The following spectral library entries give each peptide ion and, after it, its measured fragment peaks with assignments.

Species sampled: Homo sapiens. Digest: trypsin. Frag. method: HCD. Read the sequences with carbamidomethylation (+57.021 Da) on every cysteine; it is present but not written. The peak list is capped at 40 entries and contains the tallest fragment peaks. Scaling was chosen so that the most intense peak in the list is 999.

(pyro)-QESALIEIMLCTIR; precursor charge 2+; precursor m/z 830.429
```
174.059, 86
175.119, 70 = y1
201.123, 71
303.100, 509
310.104, 144 = b3-H2O
328.114, 182 = b3
356.217, 70 = internal LIE
361.244, 68
371.154, 138 = a4
374.173, 130 = internal EIM
381.139, 291 = b4-H2O
389.249, 60 = y3
399.150, 992 = b4
402.168, 699
459.167, 75
477.178, 65
484.241, 58 = a5
501.236, 383
512.235, 576 = b5
549.281, 233 = y4
603.367, 140
625.320, 281 = b6
630.280, 348
662.367, 221 = y5
701.313, 258
731.432, 81
754.358, 145 = b7
772.356, 177
793.401, 411 = y6
802.465, 330
843.390, 85
873.498, 403
906.484, 407 = y7
944.538, 317
1015.577, 226
1035.533, 999 = y8
1144.621, 542
1148.612, 440 = y9
1163.589, 56
1243.682, 343 = y10-H2O
```
Reliability: very high

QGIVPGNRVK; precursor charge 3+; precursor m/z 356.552
```
129.103, 51 = y1-H2O
130.087, 34 = y1-NH3
141.067, 19
143.119, 32 = internal GI-CO
147.114, 44 = y1
155.083, 18 = internal PG
168.078, 99 = b2-H2O
169.062, 30 = b2-NH3
171.114, 29 = internal GI
176.622, 25
185.167, 48
248.655, 21
254.152, 99 = internal VPG
262.653, 16
271.658, 53
281.163, 140 = b3-H2O
282.144, 43 = b3-NH3
286.013, 24
287.178, 27 = y5^2+
299.174, 19 = b3
326.701, 72
327.194, 70 = y6-NH3^2+
335.706, 999 = y6^2+
350.548, 263 = p-H2O^3+
352.237, 43
353.220, 40
380.233, 183 = b4-H2O
385.240, 83 = y7^2+
402.731, 65 = b8-H2O^2+
425.228, 42 = internal PGNR
445.255, 40
499.304, 21 = y4-NH3
516.330, 86 = y4
524.299, 36 = internal PGNRV
542.310, 79
555.344, 31
556.326, 62 = y5-NH3
573.352, 417 = y5
653.383, 28 = y6-NH3
670.405, 305 = y6
```
Reliability: very high

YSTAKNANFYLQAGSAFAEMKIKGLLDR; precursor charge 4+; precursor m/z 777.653
```
120.081, 238 = F immonium
129.102, 110
136.075, 755 = Y immonium
175.119, 237 = y1
223.107, 85 = a2
242.149, 127 = internal LQ
249.159, 71
485.242, 82
490.727, 77 = b9-NH3^2+
499.239, 162 = b9^2+
558.260, 88
566.774, 108
572.258, 91 = b10-NH3^2+
573.335, 265 = y5
580.771, 97 = b10^2+
606.329, 135
606.660, 202
637.381, 91
701.434, 212 = y6
710.901, 184 = y12^2+
746.420, 152 = y13^2+
789.935, 184 = y14^2+
814.512, 189 = y7
818.445, 979 = y15^2+
850.402, 220 = b8
853.964, 999 = y16^2+
908.989, 129 = y17-H2O^2+
909.482, 492 = y17-NH3^2+
917.993, 474 = y17^2+
942.607, 117 = y8
957.019, 74
974.535, 320 = y18^2+
980.448, 88 = b9-NH3
997.471, 458 = b9
1056.068, 68 = y19^2+
1073.648, 139 = y9
1160.534, 258 = b10
1202.692, 113 = y10
1273.709, 144
1274.682, 91
```
Reliability: very high

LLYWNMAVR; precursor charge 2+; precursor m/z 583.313
```
110.072, 54
119.050, 40
120.081, 121
129.103, 99
130.087, 38
132.081, 41
136.076, 709 = Y immonium
143.118, 32
145.097, 35
147.113, 30
158.093, 33 = y1-NH3
159.092, 137 = W immonium
175.119, 287 = y1
185.165, 92
187.088, 54
187.145, 40
191.082, 174
199.181, 999 = a2
213.160, 46
227.176, 387 = b2
249.160, 67
257.161, 30 = y2-NH3
274.188, 52 = y2
284.010, 59
301.129, 35 = internal WN
315.040, 93
317.128, 41 = internal NMA
322.156, 157 = internal YW-CO
345.223, 148 = y3
350.152, 90 = internal YW
390.241, 32 = b3
464.196, 37 = internal YWN
476.268, 124 = y4
565.311, 31
573.281, 55 = y5-NH3
590.310, 431 = y5
759.363, 36 = y6-NH3
776.389, 417 = y6
939.453, 411 = y7
1052.540, 47 = y8
```
Reliability: very high